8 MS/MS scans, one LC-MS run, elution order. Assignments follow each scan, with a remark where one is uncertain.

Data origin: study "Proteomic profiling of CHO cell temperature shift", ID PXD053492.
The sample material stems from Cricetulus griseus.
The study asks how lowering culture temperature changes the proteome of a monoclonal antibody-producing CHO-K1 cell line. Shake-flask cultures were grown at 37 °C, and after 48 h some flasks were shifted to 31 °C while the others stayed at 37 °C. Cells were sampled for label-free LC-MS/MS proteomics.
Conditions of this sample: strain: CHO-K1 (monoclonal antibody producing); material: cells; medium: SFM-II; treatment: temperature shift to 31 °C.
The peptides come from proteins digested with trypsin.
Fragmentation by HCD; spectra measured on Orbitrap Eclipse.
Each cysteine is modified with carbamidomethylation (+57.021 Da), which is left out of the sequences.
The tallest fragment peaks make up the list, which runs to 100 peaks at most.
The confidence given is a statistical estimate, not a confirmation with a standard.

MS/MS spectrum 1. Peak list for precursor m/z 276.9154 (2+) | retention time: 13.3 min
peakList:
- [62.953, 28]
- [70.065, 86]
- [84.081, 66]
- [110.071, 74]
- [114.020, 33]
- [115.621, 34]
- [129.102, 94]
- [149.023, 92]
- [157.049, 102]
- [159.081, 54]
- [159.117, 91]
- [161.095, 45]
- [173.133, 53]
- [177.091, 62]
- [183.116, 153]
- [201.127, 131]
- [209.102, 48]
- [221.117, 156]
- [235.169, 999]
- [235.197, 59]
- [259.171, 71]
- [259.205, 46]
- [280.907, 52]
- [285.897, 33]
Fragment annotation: no ion series assigned
Rank 1: no peptide assigned

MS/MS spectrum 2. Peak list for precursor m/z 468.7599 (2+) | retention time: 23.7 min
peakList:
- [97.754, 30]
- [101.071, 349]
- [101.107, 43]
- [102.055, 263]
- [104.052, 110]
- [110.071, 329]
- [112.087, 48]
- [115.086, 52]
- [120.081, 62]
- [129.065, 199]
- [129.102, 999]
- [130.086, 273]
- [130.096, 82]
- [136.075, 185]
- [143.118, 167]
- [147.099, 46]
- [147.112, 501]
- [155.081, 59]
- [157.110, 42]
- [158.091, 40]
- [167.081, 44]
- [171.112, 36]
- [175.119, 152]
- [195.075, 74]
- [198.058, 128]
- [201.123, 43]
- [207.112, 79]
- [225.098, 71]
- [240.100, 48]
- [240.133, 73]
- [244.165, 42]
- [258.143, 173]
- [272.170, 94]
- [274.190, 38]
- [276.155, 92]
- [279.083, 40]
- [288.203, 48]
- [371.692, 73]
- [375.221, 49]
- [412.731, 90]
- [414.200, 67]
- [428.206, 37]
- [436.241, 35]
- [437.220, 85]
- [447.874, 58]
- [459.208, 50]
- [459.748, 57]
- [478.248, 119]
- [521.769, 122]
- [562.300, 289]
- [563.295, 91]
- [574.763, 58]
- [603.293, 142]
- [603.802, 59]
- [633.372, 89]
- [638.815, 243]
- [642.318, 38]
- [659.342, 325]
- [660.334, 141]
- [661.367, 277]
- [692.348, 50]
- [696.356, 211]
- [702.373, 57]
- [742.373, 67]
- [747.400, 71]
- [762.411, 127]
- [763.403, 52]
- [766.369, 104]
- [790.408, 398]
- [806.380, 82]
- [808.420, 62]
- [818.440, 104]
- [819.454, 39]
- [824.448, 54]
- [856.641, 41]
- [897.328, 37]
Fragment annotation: no ion series assigned
Rank 1: unidentified

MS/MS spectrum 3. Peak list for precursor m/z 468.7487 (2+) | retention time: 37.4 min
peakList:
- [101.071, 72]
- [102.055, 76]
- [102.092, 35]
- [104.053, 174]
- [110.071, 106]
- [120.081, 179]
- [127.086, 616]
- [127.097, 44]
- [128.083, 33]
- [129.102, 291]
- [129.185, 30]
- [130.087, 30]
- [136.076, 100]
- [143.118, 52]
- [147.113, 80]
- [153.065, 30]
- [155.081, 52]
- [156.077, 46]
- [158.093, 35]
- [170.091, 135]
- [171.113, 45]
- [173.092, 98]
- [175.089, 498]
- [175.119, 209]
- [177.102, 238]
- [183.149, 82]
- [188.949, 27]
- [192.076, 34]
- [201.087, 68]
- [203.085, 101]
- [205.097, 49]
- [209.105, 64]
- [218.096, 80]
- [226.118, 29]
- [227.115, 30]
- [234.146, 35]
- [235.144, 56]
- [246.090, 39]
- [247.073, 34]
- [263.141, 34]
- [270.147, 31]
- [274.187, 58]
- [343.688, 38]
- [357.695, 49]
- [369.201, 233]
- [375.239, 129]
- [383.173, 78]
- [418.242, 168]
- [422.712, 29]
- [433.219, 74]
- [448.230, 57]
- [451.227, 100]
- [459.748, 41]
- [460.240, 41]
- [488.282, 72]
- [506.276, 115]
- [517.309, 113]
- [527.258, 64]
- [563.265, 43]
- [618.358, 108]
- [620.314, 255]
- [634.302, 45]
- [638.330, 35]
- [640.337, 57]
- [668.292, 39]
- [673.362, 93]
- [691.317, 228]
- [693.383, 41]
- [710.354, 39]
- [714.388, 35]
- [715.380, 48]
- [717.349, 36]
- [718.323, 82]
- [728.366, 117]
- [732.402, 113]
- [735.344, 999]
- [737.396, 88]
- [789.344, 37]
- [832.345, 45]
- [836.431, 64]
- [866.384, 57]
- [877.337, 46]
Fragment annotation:
* 175.119 = y1 +R
* 418.242 = y4 +ATA
* 517.309 = y5 +V
* 618.358 = y6 +T
* 732.402 = y7 +N
* 205.097 = b2 +GF
* 158.093 = y1-NH3
* 714.388 = y7-H2O
* 715.380 = y7-NH3
* 357.695 = y7-H2O 2+
* 177.102 = a2
* 459.748 = parent-H2O 2+
* 460.240 = parent-NH3 2+
* 120.081 = Imm-F
Rank 1: GFNTVATAR
Confidence in the match: 85%
Other possibilities: none
Monoisotopic mass: 935.4825 Da | Error: +0.4 ppm | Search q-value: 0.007 | Order not shown by the fragments: G1-F2, A6-A8

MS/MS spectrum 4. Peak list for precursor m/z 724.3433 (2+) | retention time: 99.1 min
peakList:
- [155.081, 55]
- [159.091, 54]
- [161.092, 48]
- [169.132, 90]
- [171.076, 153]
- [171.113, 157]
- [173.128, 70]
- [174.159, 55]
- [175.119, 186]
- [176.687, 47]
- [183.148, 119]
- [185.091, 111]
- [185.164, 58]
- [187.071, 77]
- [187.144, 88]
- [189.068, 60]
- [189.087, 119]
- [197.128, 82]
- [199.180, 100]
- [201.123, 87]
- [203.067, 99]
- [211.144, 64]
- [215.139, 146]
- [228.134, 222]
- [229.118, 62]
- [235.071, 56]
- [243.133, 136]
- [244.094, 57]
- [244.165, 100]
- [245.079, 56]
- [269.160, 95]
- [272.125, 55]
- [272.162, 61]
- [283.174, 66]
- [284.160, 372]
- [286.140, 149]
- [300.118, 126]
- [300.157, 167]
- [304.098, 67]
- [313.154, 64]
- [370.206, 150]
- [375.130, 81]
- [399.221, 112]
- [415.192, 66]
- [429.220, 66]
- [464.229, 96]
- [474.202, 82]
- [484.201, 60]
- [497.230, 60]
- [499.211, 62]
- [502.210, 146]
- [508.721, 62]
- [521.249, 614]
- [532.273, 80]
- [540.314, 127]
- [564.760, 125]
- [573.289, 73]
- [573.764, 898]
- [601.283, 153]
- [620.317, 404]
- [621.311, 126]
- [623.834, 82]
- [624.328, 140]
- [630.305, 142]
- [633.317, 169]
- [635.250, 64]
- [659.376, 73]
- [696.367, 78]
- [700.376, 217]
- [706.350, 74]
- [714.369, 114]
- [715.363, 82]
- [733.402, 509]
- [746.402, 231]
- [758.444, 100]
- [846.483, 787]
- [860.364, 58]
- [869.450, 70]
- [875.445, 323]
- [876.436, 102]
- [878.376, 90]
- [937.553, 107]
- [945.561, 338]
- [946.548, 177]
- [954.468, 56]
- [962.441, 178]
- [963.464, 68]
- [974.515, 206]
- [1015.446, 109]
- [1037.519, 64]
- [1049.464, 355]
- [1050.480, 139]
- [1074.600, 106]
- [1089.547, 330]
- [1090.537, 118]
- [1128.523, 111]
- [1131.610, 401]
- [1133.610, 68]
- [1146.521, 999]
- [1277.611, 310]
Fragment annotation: no ion series assigned
Rank 1: no peptide assigned
Part of the spectrum fits: SDIGEVILVGGMTR/2 at m/z 723.88, with y1 175.119, b2 203.067, y4 464.229, y5 521.249, b6 601.283, y6 620.317, b7 714.369, y7 733.402, y8 846.483, y9 945.561, y10 1074.600

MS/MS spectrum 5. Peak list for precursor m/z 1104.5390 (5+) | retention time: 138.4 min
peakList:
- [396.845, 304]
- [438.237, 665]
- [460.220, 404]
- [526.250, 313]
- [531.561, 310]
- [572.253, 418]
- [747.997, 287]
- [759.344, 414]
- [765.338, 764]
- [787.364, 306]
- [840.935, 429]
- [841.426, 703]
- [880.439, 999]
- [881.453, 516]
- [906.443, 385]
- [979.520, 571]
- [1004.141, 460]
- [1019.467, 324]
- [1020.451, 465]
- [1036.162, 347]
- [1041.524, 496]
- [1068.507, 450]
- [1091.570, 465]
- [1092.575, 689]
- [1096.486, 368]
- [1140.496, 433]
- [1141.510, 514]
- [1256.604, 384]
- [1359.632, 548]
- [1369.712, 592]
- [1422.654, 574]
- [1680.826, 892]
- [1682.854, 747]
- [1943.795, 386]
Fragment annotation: no ion series assigned
Rank 1: not identified

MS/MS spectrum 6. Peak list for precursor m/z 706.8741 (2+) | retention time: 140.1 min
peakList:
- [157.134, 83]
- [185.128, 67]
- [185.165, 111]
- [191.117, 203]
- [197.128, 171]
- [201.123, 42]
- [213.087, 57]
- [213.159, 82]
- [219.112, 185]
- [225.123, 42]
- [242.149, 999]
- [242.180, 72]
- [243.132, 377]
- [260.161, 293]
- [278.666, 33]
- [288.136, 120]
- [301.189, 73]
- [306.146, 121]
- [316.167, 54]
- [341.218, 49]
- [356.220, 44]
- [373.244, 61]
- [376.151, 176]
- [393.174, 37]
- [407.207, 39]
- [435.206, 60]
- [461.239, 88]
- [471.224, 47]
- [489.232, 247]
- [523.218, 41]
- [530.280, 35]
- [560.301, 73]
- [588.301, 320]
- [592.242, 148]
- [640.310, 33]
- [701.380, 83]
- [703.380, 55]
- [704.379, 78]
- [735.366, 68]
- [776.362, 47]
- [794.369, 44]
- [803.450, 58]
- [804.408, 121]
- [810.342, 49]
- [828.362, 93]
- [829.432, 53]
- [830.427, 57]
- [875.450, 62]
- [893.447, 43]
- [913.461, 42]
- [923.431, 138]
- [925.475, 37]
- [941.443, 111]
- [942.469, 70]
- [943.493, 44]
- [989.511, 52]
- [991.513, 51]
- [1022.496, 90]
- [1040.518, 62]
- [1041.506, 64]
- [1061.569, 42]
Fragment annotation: no ion series assigned
Rank 1: unknown

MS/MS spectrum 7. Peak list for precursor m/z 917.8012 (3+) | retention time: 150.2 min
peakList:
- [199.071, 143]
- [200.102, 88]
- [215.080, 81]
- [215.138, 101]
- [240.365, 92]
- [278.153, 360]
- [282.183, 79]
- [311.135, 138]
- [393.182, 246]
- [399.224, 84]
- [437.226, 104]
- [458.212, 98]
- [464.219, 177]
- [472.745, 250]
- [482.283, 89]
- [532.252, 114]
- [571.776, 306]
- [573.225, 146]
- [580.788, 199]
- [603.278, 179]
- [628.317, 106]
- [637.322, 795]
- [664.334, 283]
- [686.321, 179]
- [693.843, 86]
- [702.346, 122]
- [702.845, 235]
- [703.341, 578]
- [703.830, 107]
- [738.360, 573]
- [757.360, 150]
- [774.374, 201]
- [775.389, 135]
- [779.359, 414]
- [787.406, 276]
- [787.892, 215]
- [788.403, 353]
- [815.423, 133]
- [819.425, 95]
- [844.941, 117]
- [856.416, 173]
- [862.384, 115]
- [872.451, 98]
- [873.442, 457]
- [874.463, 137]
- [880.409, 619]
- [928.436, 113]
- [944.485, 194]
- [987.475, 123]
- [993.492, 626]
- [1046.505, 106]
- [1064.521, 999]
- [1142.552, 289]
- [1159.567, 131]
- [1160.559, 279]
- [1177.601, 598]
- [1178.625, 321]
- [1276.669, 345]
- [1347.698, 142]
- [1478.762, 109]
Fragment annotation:
* 278.153 = y2 +MK
* 393.182 = y3 +D
* 464.219 = y4 +A
* 664.334 = y6 +SL
* 779.359 = y7 +D
* 880.409 = y8 +T
* 993.492 = y9 +L
* 1064.521 = y10 +A
* 1177.601 = y11 +L
* 1276.669 = y12 +V
* 1347.698 = y13 +A
* 1478.762 = y14 +M
* 200.102 = b2 +QA
* 703.341 = b6
* 774.374 = b7 +A
* 873.442 = b8 +V
* 944.485 = b9 +A
* 1160.559 = b11 +SE
* 862.384 = y8-H2O
* 1046.505 = y10-H2O
* 580.788 = y11-NH3 2+
* 787.406 = y15-H2O 2+
* 311.135 = b3-NH3
* 458.212 = b4-NH3
* 573.225 = b5-NH3
* 686.321 = b6-NH3
* 757.360 = b7-NH3
* 856.416 = b8-NH3
* 1142.552 = b11-H2O
* 215.138 = LT internal
* 399.224 = DIAV internal
Rank 1: QAQFDIAVASEIMAVLALTDSLADMK
Confidence in the match: 99%
Other possibilities: none
Monoisotopic mass: 2750.3871 Da | Error: -1.9 ppm | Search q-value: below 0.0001 | Protein's organism: Cricetulus griseus | Order not shown by the fragments: Q1-A2, Q3-I6, S10-E11, S21-L22, M25-K26

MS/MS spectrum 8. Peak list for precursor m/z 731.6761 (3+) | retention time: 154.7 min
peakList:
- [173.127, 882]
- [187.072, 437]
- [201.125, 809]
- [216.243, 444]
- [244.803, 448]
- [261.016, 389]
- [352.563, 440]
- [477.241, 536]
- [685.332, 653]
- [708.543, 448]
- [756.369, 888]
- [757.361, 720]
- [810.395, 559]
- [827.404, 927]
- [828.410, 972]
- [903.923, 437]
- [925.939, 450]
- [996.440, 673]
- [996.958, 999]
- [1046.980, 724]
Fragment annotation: no ion series assigned
Rank 1: not identified